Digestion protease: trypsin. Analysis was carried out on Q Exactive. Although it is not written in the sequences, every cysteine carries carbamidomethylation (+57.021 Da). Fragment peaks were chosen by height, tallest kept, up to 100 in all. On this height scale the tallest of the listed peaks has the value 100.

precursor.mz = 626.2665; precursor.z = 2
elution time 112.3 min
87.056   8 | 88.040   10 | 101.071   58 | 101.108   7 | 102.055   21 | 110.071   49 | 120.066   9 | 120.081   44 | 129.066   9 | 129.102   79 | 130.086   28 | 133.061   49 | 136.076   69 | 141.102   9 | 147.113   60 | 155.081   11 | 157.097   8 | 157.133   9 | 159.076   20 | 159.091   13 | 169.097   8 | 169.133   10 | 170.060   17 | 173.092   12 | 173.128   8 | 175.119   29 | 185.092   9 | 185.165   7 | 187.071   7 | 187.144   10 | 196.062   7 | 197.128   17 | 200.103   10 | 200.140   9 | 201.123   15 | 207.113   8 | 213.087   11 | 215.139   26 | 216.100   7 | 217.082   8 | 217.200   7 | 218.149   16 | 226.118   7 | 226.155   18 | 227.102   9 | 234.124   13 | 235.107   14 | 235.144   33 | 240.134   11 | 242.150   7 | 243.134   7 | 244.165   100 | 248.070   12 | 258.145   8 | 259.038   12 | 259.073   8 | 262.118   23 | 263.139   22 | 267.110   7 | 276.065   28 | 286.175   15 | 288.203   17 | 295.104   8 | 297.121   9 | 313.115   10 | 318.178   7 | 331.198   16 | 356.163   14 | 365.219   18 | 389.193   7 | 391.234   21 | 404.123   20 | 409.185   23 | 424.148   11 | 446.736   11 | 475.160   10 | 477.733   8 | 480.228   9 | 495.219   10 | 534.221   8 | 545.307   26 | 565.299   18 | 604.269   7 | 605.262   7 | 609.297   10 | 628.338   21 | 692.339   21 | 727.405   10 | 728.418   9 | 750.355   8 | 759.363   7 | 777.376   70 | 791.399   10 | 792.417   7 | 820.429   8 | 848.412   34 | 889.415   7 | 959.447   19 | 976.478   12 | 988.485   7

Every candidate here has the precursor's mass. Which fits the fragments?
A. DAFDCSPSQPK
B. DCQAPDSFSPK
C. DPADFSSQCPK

Answer: B

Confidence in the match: firm, 99%
Ion assignments:
88.04: a1
101.07: immonium Q
101.11: immonium K
120.08: immonium F
129.10: y1-H2O
130.09: y1-NH3
147.11: y1
226.16: y2-H2O
244.17: y2
248.07: a2
276.07: b2
331.20: y3
389.19: y7++
404.12: b3
475.16: b4
480.23: y9-NH3++
534.22: int. PDSFS
565.30: y5
759.36: y7-H2O
777.38: y7
848.41: y8
959.45: y9-NH3
976.48: y9